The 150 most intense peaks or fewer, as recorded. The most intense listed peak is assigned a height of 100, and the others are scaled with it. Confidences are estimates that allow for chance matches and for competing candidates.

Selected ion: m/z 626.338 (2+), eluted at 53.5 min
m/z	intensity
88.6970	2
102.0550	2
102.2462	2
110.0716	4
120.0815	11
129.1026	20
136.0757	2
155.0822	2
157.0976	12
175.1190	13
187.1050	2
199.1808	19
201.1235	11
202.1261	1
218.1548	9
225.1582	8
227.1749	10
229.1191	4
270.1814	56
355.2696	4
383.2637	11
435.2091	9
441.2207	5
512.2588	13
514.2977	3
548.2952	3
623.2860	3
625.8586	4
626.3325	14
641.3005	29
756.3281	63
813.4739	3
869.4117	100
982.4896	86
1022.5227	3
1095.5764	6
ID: GVIILDEAHER
P(correct): 99%
Calculated monoisotopic mass: 1250.6619 Da
Cleavages seen: 8 of 10
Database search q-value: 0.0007
Protein match: ATP-dependent RNA helicase DHX15 (DHX15, O43143)
Location: 255-265
Species: Homo sapiens
Measured neutral mass: 1250.661 Da
Order not fixed by the main ion series: G1-V2, H9-E10
Labelled peaks: 175.1190 [y1], 441.2207 [y3], 512.2588 [y4], 641.3005 [y5], 756.3281 [y6], 869.4117 [y7], 435.2091 [y7 2+], 982.4896 [y8], 1095.5764 [y9], 548.2952 [y9 2+], 157.0976 [b2], 270.1814 [b3], 383.2637 [b4], 623.2860 [y5-H2O], 129.1026 [a2], 355.2696 [a4], 199.1808 [int II-CO], 201.1235 [int LD-CO], 227.1749 [int II], 229.1191 [int LD], 102.0550 [immonium E], 110.0716 [immonium H], 202.1261 [int LD-CO iso1]

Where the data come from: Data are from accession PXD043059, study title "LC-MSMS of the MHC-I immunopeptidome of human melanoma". This one is from Homo sapiens. Recorded for this sample: extract: MHC class I immunoprecipitated peptides. These are peptides measured without any protease digest. Mass spectrometer: orbitrap.